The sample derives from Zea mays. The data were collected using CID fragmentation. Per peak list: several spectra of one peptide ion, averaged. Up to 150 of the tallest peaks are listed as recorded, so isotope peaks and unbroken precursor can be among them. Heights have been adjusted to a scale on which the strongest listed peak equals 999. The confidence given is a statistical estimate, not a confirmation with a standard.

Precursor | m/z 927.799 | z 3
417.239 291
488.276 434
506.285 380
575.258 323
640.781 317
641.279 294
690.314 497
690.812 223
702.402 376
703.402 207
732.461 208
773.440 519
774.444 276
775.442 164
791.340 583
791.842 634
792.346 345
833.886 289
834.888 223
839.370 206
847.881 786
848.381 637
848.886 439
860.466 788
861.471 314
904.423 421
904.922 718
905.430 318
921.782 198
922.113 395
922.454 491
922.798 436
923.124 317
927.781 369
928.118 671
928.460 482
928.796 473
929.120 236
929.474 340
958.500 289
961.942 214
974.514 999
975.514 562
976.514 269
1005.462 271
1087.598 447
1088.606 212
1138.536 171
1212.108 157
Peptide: NSDQQHPTLQMVSDLLNSATLALER, 90%
Mods: none
Intensity explained: 86%
Cleavages seen: 11 of 24
Peak annotations: y3 (417.239); y4 (488.276); b10++ (575.258); b11++ (640.781); b11++ 13C (641.279); b12++ (690.314); b12++ 13C (690.812); y6 (702.402); y6 13C (703.402); y7 (773.440); y7 13C (774.444); y7 13C2 (775.442); b14++ (791.340); b14++ 13C (791.842); b14++ 13C2 (792.346); b15-NH3++ (839.370); b15++ (847.881); b15++ 13C (848.381); b15++ 13C2 (848.886); y8 (860.466); y8 13C (861.471); b16++ (904.423); b16++ 13C (904.922); b16++ 13C2 (905.430); p-H2O+++ (921.782); p-NH3+++ (922.113); p-NH3+++ 13C (922.454); p-NH3+++ 13C2 (922.798); p-NH3+++ 13C3 (923.124); p+++ (927.781); p+++ 13C (928.118); p+++ 13C2 (928.460); p+++ 13C3 (928.796); y9 (974.514); y9 13C (975.514); y9 13C2 (976.514); y10 (1087.598); y10 13C (1088.606); b21-H2O++ (1138.536)